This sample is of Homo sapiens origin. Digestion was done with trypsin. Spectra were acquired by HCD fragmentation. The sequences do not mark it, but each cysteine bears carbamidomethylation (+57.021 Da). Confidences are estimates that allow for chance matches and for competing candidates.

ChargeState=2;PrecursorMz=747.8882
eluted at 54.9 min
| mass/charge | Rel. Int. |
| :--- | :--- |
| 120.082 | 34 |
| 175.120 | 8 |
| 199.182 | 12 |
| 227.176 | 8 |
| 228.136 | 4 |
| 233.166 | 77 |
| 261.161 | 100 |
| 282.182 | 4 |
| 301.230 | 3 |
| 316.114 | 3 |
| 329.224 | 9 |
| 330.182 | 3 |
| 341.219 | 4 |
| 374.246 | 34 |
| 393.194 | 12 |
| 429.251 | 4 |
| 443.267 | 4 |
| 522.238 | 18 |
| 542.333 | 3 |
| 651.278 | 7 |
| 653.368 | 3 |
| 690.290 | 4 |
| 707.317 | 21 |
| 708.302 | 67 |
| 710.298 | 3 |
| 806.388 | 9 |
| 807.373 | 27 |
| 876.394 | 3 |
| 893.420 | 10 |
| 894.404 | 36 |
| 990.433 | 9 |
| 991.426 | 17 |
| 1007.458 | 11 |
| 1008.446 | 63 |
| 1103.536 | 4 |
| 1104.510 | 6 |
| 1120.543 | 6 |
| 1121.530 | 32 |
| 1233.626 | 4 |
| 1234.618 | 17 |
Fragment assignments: 120.082 F immonium, 175.120 y1, 199.182 int LL-CO, 227.176 int LL, 228.136 int LN, 233.166 a2, 261.161 b2, 316.114 int GQ(deam)E, 341.219 int LLN, 374.246 b3, 393.194 y3, 522.238 y4, 651.278 y5, 690.290 y6-H2O, 708.302 y6, 807.373 y7, 876.394 y8-H2O, 894.404 y8, 990.433 y9-H2O, 991.426 y9-NH3, 1008.446 y9, 1104.510 y10-NH3, 1121.530 y10, 1233.626 b11, 1234.618 y11
Match: LFLLNSVGQ(deam)EMSR
Confidence: confident, 99%
PTMs: deamidation on Q9
Theoretical neutral mass: 1493.7548 Da
Precursor mass error: +4.7 ppm
Bond coverage: 11 of 12
Source protein: Synaptotagmin-16 (SYT16, Q17RD7)
Protein positions: 547-559
Species: Homo sapiens
Residues the ladder does not order: L1-F2